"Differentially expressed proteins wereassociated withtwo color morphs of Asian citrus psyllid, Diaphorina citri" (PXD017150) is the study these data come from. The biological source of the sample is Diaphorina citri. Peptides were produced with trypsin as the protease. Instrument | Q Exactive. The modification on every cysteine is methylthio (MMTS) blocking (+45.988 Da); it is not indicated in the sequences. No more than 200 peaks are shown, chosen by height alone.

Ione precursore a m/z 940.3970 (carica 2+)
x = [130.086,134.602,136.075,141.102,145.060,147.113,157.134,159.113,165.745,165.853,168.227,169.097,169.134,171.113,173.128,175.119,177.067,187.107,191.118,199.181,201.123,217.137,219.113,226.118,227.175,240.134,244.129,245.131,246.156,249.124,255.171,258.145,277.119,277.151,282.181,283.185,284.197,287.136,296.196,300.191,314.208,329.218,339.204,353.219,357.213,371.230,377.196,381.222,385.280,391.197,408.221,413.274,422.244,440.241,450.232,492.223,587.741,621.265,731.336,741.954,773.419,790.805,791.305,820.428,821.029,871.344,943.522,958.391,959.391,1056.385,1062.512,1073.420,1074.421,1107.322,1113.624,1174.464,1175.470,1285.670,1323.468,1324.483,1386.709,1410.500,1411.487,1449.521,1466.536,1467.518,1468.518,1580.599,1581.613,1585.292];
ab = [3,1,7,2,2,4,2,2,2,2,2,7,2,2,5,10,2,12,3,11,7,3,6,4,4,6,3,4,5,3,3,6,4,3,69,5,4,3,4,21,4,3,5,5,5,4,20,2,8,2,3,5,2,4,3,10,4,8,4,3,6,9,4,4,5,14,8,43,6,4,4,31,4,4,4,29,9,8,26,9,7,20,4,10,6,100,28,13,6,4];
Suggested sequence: VSLIGSCTN(+0.98)SSYEDMAR (99%)
Modifications: deamidation on N9
Monoisotopic mass: 1878.7798 Da
Precursor mass error: -0.2 ppm
Backbone bonds with an ion: 13 of 16
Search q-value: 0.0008
Protein: Aconitate hydratase, mitochondrial (LOC103510188, A0A3Q0IZI1)
Organism: Diaphorina citri
Measured neutral mass: 1878.779 Da
Residues whose order the peaks leave open: V1-S2, S10-Y12
Matched peaks: 136.075 (immonium Y); 145.060 (int. GS); 159.113 (a2); 169.097 (b2-H2O); 171.113 (int. IG); 173.128 (int. SL-CO); 175.119 (y1); 187.107 (b2); 199.181 (int. LI-CO); 201.123 (int. SL); 227.175 (int. LI); 240.134 (int. IGS-H2O); 246.156 (y2); 258.145 (int. IGS); 282.181 (b3-H2O); 283.185 (b3-H2O 13C); 284.197 (int. LIG); 296.196 (int. SLI-H2O); 300.191 (b3); 314.208 (int. SLI); 371.230 (int. SLIG); 377.196 (y3); 385.280 (a4); 413.274 (b4); 492.223 (y4); 587.741 (y10++); 621.265 (y5); 790.805 (y14++); 791.305 (y14++ 13C); 958.391 (y8); 959.391 (y8 13C); 1056.385 (y9-NH3); 1073.420 (y9); 1074.421 (y9 13C); 1174.464 (y10); 1175.470 (y10 13C); 1323.468 (y11); 1410.500 (y12); 1467.518 (y13); 1468.518 (y13 13C); 1580.599 (y14); 1581.613 (y14 13C)